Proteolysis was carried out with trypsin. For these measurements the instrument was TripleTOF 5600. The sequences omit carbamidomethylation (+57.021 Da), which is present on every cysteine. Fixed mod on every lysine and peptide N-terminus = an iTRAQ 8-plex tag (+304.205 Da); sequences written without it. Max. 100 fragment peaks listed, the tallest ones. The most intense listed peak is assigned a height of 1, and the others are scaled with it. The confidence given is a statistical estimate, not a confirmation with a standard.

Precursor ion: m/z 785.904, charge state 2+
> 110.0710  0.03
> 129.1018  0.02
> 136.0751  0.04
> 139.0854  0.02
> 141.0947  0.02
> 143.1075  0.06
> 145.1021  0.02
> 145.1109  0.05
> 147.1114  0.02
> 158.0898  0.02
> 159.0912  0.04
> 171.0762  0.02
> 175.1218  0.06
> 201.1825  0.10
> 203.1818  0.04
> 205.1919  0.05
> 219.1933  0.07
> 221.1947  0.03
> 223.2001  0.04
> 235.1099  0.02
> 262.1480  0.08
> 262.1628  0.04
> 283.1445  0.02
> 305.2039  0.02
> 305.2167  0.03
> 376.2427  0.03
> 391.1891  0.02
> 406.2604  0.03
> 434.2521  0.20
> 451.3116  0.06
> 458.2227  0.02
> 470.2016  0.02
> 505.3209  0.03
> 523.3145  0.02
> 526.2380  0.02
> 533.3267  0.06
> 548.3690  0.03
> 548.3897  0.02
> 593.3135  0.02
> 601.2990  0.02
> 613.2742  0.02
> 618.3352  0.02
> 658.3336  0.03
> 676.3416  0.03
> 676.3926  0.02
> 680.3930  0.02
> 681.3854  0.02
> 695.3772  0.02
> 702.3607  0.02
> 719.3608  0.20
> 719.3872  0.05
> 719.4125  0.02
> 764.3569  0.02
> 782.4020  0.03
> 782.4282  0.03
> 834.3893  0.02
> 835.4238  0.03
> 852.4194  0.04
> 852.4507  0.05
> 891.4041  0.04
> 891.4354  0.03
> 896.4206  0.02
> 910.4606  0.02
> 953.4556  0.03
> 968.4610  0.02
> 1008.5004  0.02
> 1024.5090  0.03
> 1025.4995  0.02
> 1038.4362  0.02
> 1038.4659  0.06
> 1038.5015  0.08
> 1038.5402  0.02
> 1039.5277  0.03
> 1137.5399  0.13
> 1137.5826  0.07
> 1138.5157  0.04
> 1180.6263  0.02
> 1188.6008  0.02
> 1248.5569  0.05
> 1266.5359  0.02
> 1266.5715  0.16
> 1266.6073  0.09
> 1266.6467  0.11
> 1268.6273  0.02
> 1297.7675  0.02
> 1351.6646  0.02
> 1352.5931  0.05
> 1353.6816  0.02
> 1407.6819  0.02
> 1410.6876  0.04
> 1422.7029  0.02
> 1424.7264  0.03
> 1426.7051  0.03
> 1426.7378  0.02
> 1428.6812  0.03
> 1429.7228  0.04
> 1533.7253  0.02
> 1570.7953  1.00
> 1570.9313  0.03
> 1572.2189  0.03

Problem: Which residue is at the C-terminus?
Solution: Arginine, symbol R.

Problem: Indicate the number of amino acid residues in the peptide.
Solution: 11 residues long.

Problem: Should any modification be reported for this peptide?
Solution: No, none to report.

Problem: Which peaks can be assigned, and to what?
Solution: y1-NH3 at 158.0898, y1 at 175.1218, y2 at 262.1480, y3 at 391.1891, a1 at 406.2604, b1 at 434.2521, internal-TLNE at 458.2227, a2 at 505.3209, b2 at 533.3267, y5-NH3 at 601.2990, b3 at 680.3930, y6 at 719.3608, b4-H2O at 719.4125, y7 at 834.3893, b5 at 852.4507, y8 at 891.4041, y9 at 1038.5015, y10 at 1137.5399, b8 at 1180.6263, prec at 1570.7953

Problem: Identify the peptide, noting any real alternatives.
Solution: EVFGDTLNESR
Chance of being right: 99%
Also possible: none

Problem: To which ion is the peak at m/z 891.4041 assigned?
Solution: You are looking at y8 at m/z 891.4041, which corresponds to the last 8 residues (GDTLNESR), charge 1+.

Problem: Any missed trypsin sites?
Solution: No site was missed.

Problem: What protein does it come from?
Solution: BTB domain-containing protein (KCTD8, A0ABI7XWV1), residues 249 to 259; the same sequence is also encoded elsewhere (other genes: 1).

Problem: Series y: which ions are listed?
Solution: y1, y2, y3, y6, y7, y8, y9 and y10.